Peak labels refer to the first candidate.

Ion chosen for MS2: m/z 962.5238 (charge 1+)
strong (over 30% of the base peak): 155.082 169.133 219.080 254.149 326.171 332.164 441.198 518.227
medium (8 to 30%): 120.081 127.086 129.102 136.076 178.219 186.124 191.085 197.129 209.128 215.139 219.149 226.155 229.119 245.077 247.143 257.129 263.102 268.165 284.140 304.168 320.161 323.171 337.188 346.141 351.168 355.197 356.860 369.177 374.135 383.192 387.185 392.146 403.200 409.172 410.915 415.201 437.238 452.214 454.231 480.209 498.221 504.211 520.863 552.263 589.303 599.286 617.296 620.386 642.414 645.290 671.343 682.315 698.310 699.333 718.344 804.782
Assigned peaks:
219.08	b2
332.16	b3
403.20	b4
518.23	b5
617.30	b6
718.34	b7
155.08	b2-CH4SO
268.17	b3-CH4SO
454.23	b5-CH4SO
599.29	b6-H2O
191.09	a2
304.17	a3
589.30	a6
387.19	int. ADVT
Possible sequences:
- M[Oxidation]AIADVTLL: 0.99
Mods: oxidation on M1
Chemical formula: C42H75N9O14S
Calculated mass: 961.5154 Da
Mass error: +1.1 ppm
Matched intensity: 30%
Bond coverage: 6 of 8
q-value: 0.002
Precursor neutral mass: 961.517 Da

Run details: Taxon: Homo sapiens. The sample: extract: HLA-I bound peptides (immunoprecipitation). The peptides under study were measured in the absence of a protease digestion step. Tandem mass spectra were obtained on Orbitrap Fusion Lumos by means of HCD fragmentation.